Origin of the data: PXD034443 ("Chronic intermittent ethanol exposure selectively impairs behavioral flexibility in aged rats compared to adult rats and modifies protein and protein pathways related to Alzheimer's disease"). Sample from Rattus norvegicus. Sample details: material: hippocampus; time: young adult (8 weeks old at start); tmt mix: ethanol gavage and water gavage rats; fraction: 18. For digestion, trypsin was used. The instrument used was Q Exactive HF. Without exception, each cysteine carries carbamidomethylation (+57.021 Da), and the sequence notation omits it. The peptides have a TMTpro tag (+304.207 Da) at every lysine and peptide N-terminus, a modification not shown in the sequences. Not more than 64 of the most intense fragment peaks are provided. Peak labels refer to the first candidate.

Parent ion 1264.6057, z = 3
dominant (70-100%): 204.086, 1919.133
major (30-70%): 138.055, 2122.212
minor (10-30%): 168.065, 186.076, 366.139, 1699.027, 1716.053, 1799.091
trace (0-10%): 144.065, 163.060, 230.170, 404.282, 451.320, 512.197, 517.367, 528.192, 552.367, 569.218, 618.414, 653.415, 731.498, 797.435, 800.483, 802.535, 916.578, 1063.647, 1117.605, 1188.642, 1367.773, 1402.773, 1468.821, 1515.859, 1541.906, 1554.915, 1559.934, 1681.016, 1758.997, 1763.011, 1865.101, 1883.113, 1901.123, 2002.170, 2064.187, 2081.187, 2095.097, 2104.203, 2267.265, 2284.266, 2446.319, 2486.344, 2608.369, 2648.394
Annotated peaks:
m/z 451.320: y1
m/z 552.367: y2
m/z 653.415: y3
m/z 800.483: y4
m/z 404.282: b1
m/z 517.367: b2
m/z 618.414: b3
m/z 731.498: b4
m/z 802.535: b5
m/z 916.578: b6
m/z 1063.647: b7
m/z 138.055: oxonium HexNAc fragment
m/z 144.065: oxonium HexNAc fragment
m/z 168.065: oxonium HexNAc-2H2O
m/z 186.076: oxonium HexNAc-H2O
m/z 204.086: oxonium HexNAc
m/z 366.139: oxonium HexHexNAc
m/z 528.192: oxonium Hex2HexNAc
m/z 1716.053: Y0
m/z 1919.133: Y1
m/z 2122.212: Y2
m/z 2284.266: Y3
m/z 2446.319: Y4
m/z 2608.369: Y5
Rank 1: VLTLANFTTK plus an N-glycan near 2076 Da; its composition is open (probable, 90%)
Measured neutral mass: 3790.795 Da